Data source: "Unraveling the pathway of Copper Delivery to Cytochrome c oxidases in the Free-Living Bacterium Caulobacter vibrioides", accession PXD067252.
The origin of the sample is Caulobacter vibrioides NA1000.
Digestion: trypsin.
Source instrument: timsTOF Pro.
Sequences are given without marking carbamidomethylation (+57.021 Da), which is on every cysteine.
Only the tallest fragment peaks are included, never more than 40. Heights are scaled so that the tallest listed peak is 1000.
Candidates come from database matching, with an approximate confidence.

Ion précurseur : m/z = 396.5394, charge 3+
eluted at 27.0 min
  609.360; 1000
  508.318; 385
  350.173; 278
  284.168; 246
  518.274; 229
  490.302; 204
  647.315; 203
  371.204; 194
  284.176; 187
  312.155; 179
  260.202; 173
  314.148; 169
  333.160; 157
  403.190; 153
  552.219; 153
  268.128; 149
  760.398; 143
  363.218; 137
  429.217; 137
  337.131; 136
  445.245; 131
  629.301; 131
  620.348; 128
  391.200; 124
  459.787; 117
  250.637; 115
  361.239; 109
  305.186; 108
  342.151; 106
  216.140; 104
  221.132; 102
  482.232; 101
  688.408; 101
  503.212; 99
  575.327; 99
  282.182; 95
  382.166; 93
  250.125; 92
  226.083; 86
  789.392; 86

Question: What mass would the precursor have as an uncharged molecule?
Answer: Taking the proton mass 1.00728 off the m/z and then multiplying by 3 gives 1186.596 Da.

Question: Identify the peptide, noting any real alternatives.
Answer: ALNELEFSHK 99%

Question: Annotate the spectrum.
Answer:
250.637: y(4)-H2O^2+
284.168: y(2)
371.204: y(3)
518.274: y(4)
629.301: y(5)-H2O
647.315: y(5)
760.398: y(6)

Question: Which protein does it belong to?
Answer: Large ribosomal subunit protein uL22 (rplV, Q9A8U8), residues 44 to 53.

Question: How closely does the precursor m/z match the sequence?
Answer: The computed m/z is 396.5400; the error is therefore -1.6 ppm.